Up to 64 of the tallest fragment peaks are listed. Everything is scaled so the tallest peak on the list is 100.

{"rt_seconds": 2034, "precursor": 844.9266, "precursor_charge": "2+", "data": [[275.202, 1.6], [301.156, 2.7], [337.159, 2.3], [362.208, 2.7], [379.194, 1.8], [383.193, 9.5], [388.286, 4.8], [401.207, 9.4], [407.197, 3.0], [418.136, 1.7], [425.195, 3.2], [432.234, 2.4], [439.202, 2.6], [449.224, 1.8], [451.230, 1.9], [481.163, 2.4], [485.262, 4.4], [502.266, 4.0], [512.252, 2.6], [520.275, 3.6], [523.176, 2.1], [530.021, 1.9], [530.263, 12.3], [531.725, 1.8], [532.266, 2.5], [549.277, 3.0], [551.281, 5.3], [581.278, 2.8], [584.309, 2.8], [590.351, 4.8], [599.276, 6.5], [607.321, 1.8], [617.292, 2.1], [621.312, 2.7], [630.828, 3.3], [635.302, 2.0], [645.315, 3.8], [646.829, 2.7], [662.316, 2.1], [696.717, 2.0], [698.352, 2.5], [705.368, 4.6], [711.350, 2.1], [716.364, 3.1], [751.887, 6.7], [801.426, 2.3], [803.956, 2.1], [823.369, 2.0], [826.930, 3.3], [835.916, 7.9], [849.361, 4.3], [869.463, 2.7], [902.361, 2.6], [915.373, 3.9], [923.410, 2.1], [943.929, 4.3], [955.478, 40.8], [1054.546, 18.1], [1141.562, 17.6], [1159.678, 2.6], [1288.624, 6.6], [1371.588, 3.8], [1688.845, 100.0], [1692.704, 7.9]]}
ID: ADLTFSVSYDSDIKK, 99%
PTMs: none
Molecular formula: C75H117N17O27
Calculated mass: 1687.8305 Da
Share of listed intensity explained: 39%
Cleavages seen: 8 of 14
Organism: Flavobacterium johnsoniae
Fragment matches: 388.286 is y3, 590.351 is y5, 705.368 is y6, 955.478 is y8, 1054.546 is y9, 1141.562 is y10, 1288.624 is y11, 751.887 is y13++, 401.207 is b4, 635.302 is b6, 383.193 is b4-H2O, 530.263 is b5-H2O, 617.292 is b6-H2O, 716.364 is b7-H2O, 835.916 is precursor-H2O++, 362.208 is internal LTF

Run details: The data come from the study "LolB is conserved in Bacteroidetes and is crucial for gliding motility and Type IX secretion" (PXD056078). Source species: Flavobacterium johnsoniae. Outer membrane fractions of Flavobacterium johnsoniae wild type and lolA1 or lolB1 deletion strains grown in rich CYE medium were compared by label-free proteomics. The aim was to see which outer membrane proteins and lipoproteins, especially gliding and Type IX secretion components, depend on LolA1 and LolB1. Protease used: trypsin. The spectra were recorded on timsTOF Pro.